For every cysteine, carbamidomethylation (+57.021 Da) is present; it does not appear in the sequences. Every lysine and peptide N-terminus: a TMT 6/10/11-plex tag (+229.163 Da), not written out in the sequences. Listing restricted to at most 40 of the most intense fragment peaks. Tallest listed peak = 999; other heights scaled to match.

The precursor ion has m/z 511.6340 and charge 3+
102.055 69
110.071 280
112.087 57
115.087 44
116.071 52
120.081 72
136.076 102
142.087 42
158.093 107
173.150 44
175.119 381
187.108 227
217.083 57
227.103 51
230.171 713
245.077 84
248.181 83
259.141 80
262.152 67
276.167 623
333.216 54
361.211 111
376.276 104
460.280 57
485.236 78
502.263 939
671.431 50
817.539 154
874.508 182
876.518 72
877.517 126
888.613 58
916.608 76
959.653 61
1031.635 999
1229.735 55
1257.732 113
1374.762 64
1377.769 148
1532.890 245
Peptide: MVKVDPETR [0.99]
PTMs: only the fixed ones
Elemental formula: C61[13C]8H119N15[15N]2O19S
Monoisotopic mass: 1531.8798 Da
Precursor mass error: +0.2 ppm
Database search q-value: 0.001
From protein: tRNA (34-2'-O)-methyltransferase regulator WDR6 (WDR6, Q9NNW5)
Residues: 853-861
Taxon: Homo sapiens
Order taken from the database: P6-E7
Matched peaks: 102.055 Imm-E | 112.087 Imm-R-NH3 | 158.093 y1-NH3 | 175.119 y1 | 227.103 internal PE | 230.171 whole tag | 259.141 y2-NH3 | 276.167 y2 | 333.216 a1 | 361.211 b1 | 460.280 b2 | 485.236 y4-NH3 | 502.263 y4 | 671.431 internal VKVD | 817.539 b3 | 888.613 a4 | 916.608 b4 | 1031.635 b5 | 1229.735 a7 | 1257.732 b7 | 1532.890 precursor

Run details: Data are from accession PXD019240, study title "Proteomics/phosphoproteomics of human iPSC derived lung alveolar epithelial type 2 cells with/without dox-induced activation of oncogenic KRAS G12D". Species sampled: Homo sapiens. Sample details: strain: iPSC line with NKX2-1 GFP and SFTPC tdTomato reporters; material: iPSC-derived alveolar epithelial type 2 cells; genotype: doxycycline-inducible KRAS G12D in AAVS1; extract: whole proteome; tmt mix: doxycycline vs vehicle. Proteins were proteolysed with trypsin. MS used: Q Exactive HF-X. Peaks come from MaxQuant's processed lists, in which most multiply charged fragments are given as 1+.